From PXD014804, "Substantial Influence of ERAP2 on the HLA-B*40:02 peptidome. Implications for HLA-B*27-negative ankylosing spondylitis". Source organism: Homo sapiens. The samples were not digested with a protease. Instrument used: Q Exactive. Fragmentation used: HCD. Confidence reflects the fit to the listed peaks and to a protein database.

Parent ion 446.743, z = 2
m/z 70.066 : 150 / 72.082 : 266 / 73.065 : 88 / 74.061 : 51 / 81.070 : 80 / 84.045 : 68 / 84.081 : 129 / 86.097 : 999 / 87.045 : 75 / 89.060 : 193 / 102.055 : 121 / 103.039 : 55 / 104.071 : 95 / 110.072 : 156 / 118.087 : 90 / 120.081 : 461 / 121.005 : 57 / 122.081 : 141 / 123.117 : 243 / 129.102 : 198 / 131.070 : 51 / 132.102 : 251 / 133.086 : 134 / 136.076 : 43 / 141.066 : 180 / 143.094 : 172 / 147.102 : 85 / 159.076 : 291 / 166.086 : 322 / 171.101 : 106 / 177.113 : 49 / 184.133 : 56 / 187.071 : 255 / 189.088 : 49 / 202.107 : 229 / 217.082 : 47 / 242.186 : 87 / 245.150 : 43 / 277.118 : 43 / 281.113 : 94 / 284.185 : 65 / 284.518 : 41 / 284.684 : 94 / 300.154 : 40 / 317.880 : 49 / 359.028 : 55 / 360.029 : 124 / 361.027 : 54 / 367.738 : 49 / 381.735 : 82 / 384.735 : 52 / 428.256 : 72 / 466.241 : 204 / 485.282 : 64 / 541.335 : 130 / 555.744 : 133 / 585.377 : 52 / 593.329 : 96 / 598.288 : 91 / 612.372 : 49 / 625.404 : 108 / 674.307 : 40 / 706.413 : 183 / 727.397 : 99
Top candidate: GELKIADF
Reliability: weak
Lower-ranked matches: GELKLADF - weak
These differ only by I and L, which have the same mass.
What each peak is under the best match: 86.097 -> imm. L/I; 120.081 -> imm. F; 166.086 -> y1; 159.076 -> a2; 187.071 -> b2; 706.413 -> y6; 541.335 -> b5; 84.081 -> imm. K-NH3; 102.055 -> imm. E; 727.397 -> b7; 593.329 -> y5; 281.113 -> y2; 84.045 -> imm. E-H2O; 612.372 -> b6; 300.154 -> b3